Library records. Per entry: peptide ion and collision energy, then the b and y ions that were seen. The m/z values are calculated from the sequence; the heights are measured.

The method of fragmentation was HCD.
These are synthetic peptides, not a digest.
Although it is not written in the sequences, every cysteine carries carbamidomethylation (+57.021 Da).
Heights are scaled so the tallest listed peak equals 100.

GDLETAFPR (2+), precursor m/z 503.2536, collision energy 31
173.0557 (5.6%) = b2
175.1190 (6.2%) = y1
272.1717 (22.2%) = y2
286.1397 (14.0%) = b3
415.1823 (2.7%) = b4
417.2294 (0.3%) = y7²⁺
419.2401 (23.8%) = y3
490.2773 (33.3%) = y4
516.2300 (1.1%) = b5
587.2672 (1.0%) = b6
591.3250 (100.0%) = y5
720.3675 (55.0%) = y6
833.4516 (8.0%) = y7

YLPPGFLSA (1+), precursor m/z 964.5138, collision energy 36
177.0870 (3.3%) = y2
277.1547 (8.1%) = b2
290.1711 (2.5%) = y3
374.2074 (0.6%) = b3
437.2395 (1.4%) = y4
494.2609 (0.8%) = y5
591.3137 (32.8%) = y6
675.3501 (2.4%) = b6
688.3665 (100.0%) = y7

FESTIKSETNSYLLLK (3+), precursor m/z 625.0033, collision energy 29
147.1128 (16.3%) = y1
187.1441 (2.0%) = y3²⁺
260.1969 (14.8%) = y2
277.1183 (51.3%) = b2
364.1503 (3.1%) = b3
373.2809 (8.5%) = y3
486.3650 (7.8%) = y4
612.7908 (4.3%) = b11²⁺
648.3639 (21.4%) = y11²⁺
649.4283 (5.1%) = y5
694.3224 (1.6%) = b12²⁺
704.9059 (8.7%) = y12²⁺
736.4603 (11.2%) = y6
755.4298 (8.2%) = y13²⁺
793.4091 (1.1%) = b7
798.9458 (100.0%) = y14²⁺
807.4065 (1.4%) = b14²⁺
850.5033 (7.3%) = y7
863.4671 (21.3%) = y15²⁺
951.5510 (6.2%) = y8
1023.4993 (2.7%) = b9
1080.5935 (5.5%) = y9
1167.6256 (24.2%) = y10
1224.5742 (3.1%) = b11
1295.7206 (6.5%) = y11
1387.6376 (1.3%) = b12

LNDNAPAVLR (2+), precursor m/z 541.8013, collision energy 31
175.1190 (17.5%) = y1
228.1343 (18.3%) = b2
278.1843 (4.9%) = y5²⁺
288.2030 (11.2%) = y2
343.1612 (7.8%) = b3
387.2714 (3.7%) = y3
457.2041 (4.2%) = b4
458.3085 (6.9%) = y4
485.2592 (3.3%) = y9²⁺
528.2413 (8.3%) = b5
555.3613 (100.0%) = y5
626.3984 (21.3%) = y6
740.4413 (21.3%) = y7
855.4683 (38.8%) = y8
969.5112 (10.4%) = y9

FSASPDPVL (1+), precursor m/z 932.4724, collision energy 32
231.1703 (5.1%) = y2
235.1077 (9.8%) = b2
306.1448 (5.5%) = b3
328.2231 (100.0%) = y3
393.1768 (18.6%) = b4
443.2500 (11.6%) = y4
490.2296 (2.5%) = b5
540.3028 (57.1%) = y5
605.2566 (12.3%) = b6
627.3348 (11.9%) = y6
698.3719 (1.5%) = y7
702.3093 (2.0%) = b7
785.4039 (0.6%) = y8
801.3777 (6.7%) = b8

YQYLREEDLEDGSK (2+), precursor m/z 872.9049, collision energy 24
147.1128 (20.3%) = y1
234.1448 (13.4%) = y2
291.1663 (100.0%) = y3
292.1292 (18.2%) = b2
406.1932 (38.9%) = y4
455.1925 (6.4%) = b3
535.2358 (13.6%) = y5
645.8123 (2.8%) = y11²⁺
648.3199 (71.9%) = y6
724.3777 (5.7%) = b5
727.3439 (16.4%) = y12²⁺
727.8253 (5.5%) = b11²⁺
756.3361 (2.9%) = b12²⁺
763.3469 (9.6%) = y7
791.3732 (8.7%) = y13²⁺
799.8521 (7.7%) = b13²⁺
853.4203 (5.9%) = b6
892.3894 (3.9%) = y8
982.4629 (14.6%) = b7
1021.4320 (4.6%) = y9
1097.4899 (70.3%) = b8
1177.5331 (2.8%) = y10
1210.5739 (13.4%) = b9
1290.6172 (2.6%) = y11
1339.6165 (32.5%) = b10
1453.6805 (8.4%) = y12
1454.6434 (78.9%) = b11
1511.6649 (13.0%) = b12
1598.6969 (14.1%) = b13

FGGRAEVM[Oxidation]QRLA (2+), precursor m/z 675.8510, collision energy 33
203.1390 (30.4%) = y2
205.0972 (31.3%) = b2
262.1186 (22.9%) = b3
359.1876 (14.8%) = b7²⁺
359.2401 (19.8%) = y3
418.2197 (62.2%) = b4
432.7053 (10.3%) = b8²⁺
487.2987 (14.2%) = y4
489.2568 (16.8%) = b5
573.8060 (14.8%) = y10²⁺
574.7851 (95.7%) = b10²⁺
602.3168 (12.2%) = y11²⁺
618.2994 (100.0%) = b6
631.3271 (30.2%) = b11²⁺
634.3341 (27.2%) = y5
717.3679 (63.1%) = b7
733.4025 (35.2%) = y6
862.4451 (20.9%) = y7
864.4033 (31.0%) = b8
933.4822 (45.8%) = y8
992.4619 (10.9%) = b9

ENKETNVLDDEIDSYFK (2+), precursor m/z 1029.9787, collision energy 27
147.1128 (12.3%) = y1
244.0928 (5.9%) = b2
294.1812 (34.1%) = y2
372.1878 (11.4%) = b3
457.2445 (12.6%) = y3
501.2303 (35.2%) = b4
544.2766 (53.8%) = y4
566.2457 (4.3%) = y9²⁺
602.2780 (13.4%) = b5
659.3035 (27.7%) = y5
716.3210 (9.8%) = b6
758.3441 (1.4%) = b13²⁺
772.3876 (12.6%) = y6
801.8601 (1.8%) = b14²⁺
815.3893 (24.0%) = b7
901.4302 (22.2%) = y7
908.4360 (48.6%) = y15²⁺
928.4734 (10.1%) = b8
965.4575 (24.7%) = y16²⁺
1016.4571 (39.1%) = y8
1043.5004 (16.0%) = b9
1131.4840 (51.7%) = y9
1158.5273 (8.1%) = b10
1244.5681 (100.0%) = y10
1287.5699 (3.6%) = b11
1343.6366 (21.2%) = y11
1400.6539 (3.8%) = b12
1457.6794 (26.7%) = y12
1515.6809 (14.2%) = b13
1558.7272 (47.2%) = y13
1602.7129 (2.4%) = b14
1687.7698 (25.0%) = y14
1765.7762 (4.0%) = b15
1815.8647 (1.5%) = y15
1912.8447 (2.2%) = b16

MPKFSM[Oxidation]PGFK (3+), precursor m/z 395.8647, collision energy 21
147.1128 (1.9%) = y1
224.6314 (2.1%) = y4²⁺
294.1812 (0.8%) = y2
298.1490 (0.2%) = y5²⁺
351.2027 (0.8%) = y3
369.6693 (1.5%) = b6²⁺
448.2554 (12.3%) = y4
479.2468 (6.7%) = y8²⁺
504.2639 (0.3%) = b4
527.7731 (100.0%) = y9²⁺
591.2960 (0.3%) = b5
682.3229 (2.0%) = y6
738.3314 (0.8%) = b6
829.3913 (11.7%) = y7
957.4863 (1.2%) = y8

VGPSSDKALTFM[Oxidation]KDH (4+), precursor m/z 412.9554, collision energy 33
156.0768 (100.0%) = y1
157.0972 (44.5%) = b2
200.1030 (1.2%) = y3²⁺
271.1037 (31.9%) = y2
273.6207 (4.1%) = y4²⁺
303.1496 (1.6%) = y7³⁺
347.1549 (9.2%) = y5²⁺
397.6787 (15.0%) = y6²⁺
399.1987 (25.5%) = y3
436.8799 (1.1%) = y11³⁺
454.2207 (4.3%) = y7²⁺
465.8906 (3.2%) = y12³⁺
489.7393 (3.3%) = y8²⁺
498.2415 (19.3%) = y13³⁺
498.5817 (12.1%) = b14³⁺
517.2487 (5.9%) = y14³⁺
546.2341 (26.4%) = y4
553.7868 (9.4%) = y9²⁺
611.3002 (6.7%) = y10²⁺
654.8163 (14.1%) = y11²⁺
671.3359 (1.4%) = b7
693.3025 (21.2%) = y5
698.3323 (32.3%) = y12²⁺
794.3502 (22.6%) = y6
907.4342 (9.7%) = y7
978.4713 (9.0%) = y8

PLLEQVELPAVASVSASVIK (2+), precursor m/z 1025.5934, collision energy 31
147.1128 (7.2%) = y1
211.1441 (39.1%) = b2
260.1969 (5.5%) = y2
324.2282 (22.3%) = b3
359.2653 (2.3%) = y3
446.2973 (5.6%) = y4
453.2708 (29.6%) = b4
517.3344 (2.6%) = y5
581.3293 (32.0%) = b5
604.3665 (10.3%) = y6
680.3978 (30.9%) = b6
703.4349 (3.3%) = y7
790.4669 (11.7%) = y8
809.4404 (34.3%) = b7
861.5040 (15.8%) = y9
922.5244 (33.0%) = b8
960.5724 (7.5%) = y10
1031.6095 (4.7%) = y11
1090.6143 (3.3%) = b10
1128.6624 (100.0%) = y12
1189.6827 (2.9%) = b11
1241.7463 (19.9%) = y13
1370.7889 (33.6%) = y14
1469.8574 (14.0%) = y15
1597.9159 (7.3%) = y16
1726.9585 (7.4%) = y17
1840.0426 (2.5%) = y18

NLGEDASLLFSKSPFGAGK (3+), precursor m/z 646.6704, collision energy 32
147.1128 (15.9%) = y1
204.1343 (17.9%) = y2
228.1343 (20.1%) = b2
240.1343 (5.8%) = y5²⁺
275.1714 (4.2%) = y3
285.1557 (3.1%) = b3
332.1928 (8.3%) = y4
479.2613 (5.6%) = y5
513.2744 (7.7%) = y10²⁺
569.8164 (7.3%) = y11²⁺
576.3140 (21.7%) = y6
626.3585 (7.2%) = y12²⁺
663.3461 (19.2%) = y7
669.8745 (19.1%) = y13²⁺
705.3930 (30.3%) = y14²⁺
762.9065 (13.8%) = y15²⁺
791.4410 (8.1%) = y8
827.4278 (7.1%) = y16²⁺
832.4199 (8.6%) = b16²⁺
855.9385 (100.0%) = y17²⁺
878.4730 (20.1%) = y9
912.4805 (8.1%) = y18²⁺
1025.5415 (25.4%) = y10
1138.6255 (15.5%) = y11

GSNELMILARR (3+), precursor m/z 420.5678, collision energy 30
145.0608 (14.7%) = b2
175.1190 (17.4%) = y1
201.6322 (0.5%) = y3²⁺
258.1743 (5.9%) = y4²⁺
259.1037 (1.0%) = b3
314.7163 (21.0%) = y5²⁺
380.2365 (85.9%) = y6²⁺
388.1463 (0.8%) = b4
402.2572 (3.9%) = y3
436.7786 (69.2%) = y7²⁺
501.2999 (54.2%) = y8²⁺
515.3412 (7.9%) = y4
558.3214 (100.0%) = y9²⁺
601.8373 (0.8%) = y10²⁺
628.4253 (4.8%) = y5
759.4658 (3.8%) = y6
872.5499 (0.7%) = y7

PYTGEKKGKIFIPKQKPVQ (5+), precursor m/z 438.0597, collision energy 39
147.0764 (100.0%) = y1
246.1448 (14.2%) = y2
261.1234 (51.7%) = b2
343.1976 (35.8%) = y3
362.1711 (16.5%) = b3
362.2220 (5.8%) = y9³⁺
364.2267 (2.6%) = y6²⁺
412.7531 (35.0%) = y7²⁺
417.2362 (7.7%) = b11³⁺
419.1925 (9.6%) = b4
469.2951 (3.3%) = y8²⁺
471.2926 (20.4%) = y4
548.2351 (5.5%) = b5
599.3511 (10.4%) = y5
625.3506 (10.0%) = b11²⁺
681.8926 (4.4%) = b12²⁺
727.4461 (9.9%) = y6
730.4190 (3.2%) = b13²⁺
824.4988 (24.4%) = y7